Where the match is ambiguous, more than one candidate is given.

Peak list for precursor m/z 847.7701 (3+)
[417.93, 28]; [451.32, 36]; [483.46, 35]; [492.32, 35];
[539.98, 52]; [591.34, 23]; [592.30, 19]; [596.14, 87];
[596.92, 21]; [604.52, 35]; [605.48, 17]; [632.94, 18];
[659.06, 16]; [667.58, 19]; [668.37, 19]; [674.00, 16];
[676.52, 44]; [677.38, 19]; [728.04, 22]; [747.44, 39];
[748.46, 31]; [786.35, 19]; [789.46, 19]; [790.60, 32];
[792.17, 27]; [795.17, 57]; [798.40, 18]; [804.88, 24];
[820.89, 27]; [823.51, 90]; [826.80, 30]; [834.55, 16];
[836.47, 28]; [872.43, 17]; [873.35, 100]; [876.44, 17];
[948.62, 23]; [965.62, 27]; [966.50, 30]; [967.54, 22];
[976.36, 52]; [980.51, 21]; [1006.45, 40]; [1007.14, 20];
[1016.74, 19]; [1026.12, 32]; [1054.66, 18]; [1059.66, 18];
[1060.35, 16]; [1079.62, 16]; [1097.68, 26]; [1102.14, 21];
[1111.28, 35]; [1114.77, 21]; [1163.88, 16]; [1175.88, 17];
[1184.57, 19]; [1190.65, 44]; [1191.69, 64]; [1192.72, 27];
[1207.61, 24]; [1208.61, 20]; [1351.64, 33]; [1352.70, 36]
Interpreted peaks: 483.46 -> y8++ or b6++, 492.32 -> y4, 591.34 -> y5, 596.14 -> y10++, 667.58 -> b10-H2O++ or y12++, 676.52 -> b10++, 834.55 -> b5, 836.47 -> b13-H2O++, 965.62 -> y8 or b6, 976.36 -> b15++, 1016.74 -> b16-H2O++, 1184.57 -> b19++, 1190.65 -> y10, 1207.61 -> b8, 1208.61 -> b8 isotope, 1351.64 -> b10
Leading candidate: [TMTpro]-MQAQAMLEGSPQLNM[Oxidation]VGLFR
P(correct): 0.90
Mods: a TMTpro tag on the N-terminus and oxidation on M15; Mass error: +0.4 ppm; Bonds covered: 6 of 19; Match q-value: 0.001; From protein: Mitochondrial adenyl nucleotide antiporter SLC25A24 (SLC25A24, Q6NUK1); Neutral mass: 2540.288 Da; Stretches of unproven order: M1-A5, M6-E8, G9-S10, P11-M15, G17-F19

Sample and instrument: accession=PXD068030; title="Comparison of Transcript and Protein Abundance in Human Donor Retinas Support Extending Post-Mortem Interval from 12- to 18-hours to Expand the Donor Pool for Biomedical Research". The sample was sourced from Homo sapiens. Experimental condition: material: retina (macular punch inferior to fovea); mixed in multiplex: post-mortem interval 12 h and 18 h, 7 donors; fraction: high pH fraction 30% acetonitrile. The digest was prepared with trypsin. Instrument and fragmentation method: Orbitrap Eclipse, CID. Fragments were measured at unit resolution, so match them within 0.5 m/z.